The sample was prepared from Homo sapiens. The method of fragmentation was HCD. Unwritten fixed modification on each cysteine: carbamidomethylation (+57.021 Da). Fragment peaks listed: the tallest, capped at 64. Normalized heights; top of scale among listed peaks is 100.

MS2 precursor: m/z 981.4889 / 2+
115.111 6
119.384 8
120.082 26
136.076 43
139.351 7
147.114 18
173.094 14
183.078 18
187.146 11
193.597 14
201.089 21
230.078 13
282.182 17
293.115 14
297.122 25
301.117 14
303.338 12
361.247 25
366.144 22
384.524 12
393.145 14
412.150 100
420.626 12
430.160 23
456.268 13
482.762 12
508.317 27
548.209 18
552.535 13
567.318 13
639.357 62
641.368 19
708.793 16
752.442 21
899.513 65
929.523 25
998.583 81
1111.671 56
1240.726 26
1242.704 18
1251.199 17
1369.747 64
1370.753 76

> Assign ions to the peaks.
147.114 (y1 +K), 361.247 (y3 +TL), 508.317 (y4 +F), 639.357 (y5 +M), 752.442 (y6 +L), 899.513 (y7 +F), 998.583 (y8 +V), 1111.671 (y9 +I), 1369.747 (y11 +EE), 201.089 (b2 +EA), 430.160 (b4 +ND), 183.078 (b2-H2O), 297.122 (b3-H2O), 412.150 (b4-H2O), 173.094 (a2), 230.078 (int. ND), 293.115 (int. YE), 301.117 (int. AND), 393.145 (int. NDY), 120.082 (immonium F), 136.076 (immonium Y), 1370.753 (y11 13C)

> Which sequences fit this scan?
* EANDYEEIVFLMFTLK (prob. 99%)

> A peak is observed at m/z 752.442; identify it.
The peak at m/z 752.442 is y6: the last 6 residues (LMFTLK), charge 1+.

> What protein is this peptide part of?
Sialidase-2 (NEU2, Q9Y3R4), residues 355 to 370.

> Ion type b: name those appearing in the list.
b2 and b4.